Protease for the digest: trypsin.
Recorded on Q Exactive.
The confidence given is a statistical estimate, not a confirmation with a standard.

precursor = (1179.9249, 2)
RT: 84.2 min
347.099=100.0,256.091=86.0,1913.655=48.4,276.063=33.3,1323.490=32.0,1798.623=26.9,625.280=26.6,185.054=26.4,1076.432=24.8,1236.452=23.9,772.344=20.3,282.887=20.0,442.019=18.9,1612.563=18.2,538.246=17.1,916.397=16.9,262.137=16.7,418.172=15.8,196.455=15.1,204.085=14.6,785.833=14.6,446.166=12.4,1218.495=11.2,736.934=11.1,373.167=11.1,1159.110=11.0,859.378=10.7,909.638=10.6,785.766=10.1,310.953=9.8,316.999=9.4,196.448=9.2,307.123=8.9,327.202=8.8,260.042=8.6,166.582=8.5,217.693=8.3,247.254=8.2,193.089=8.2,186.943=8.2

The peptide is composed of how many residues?
20 residues long.

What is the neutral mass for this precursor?
The m/z less the proton mass (1.00728), all multiplied by 2, is 2357.835 Da.

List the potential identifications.
DC(cam)AVDGEC(cam)ESC(cam)C(cam)GSFSFEDK, probability 90%

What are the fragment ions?
- b3, 347.099
- y16, 1913.655
- b2, 276.063
- y11, 1323.490
- y15, 1798.623
- y5, 625.280
- y9, 1076.432
- y10, 1236.452
- y6, 772.344
- y13, 1612.563
- y4, 538.246
- y8, 916.397
- y2, 262.137
- a4, 418.172
- b4, 446.166
- y3-H2O, 373.167
- y7, 859.378

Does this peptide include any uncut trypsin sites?
Zero missed sites.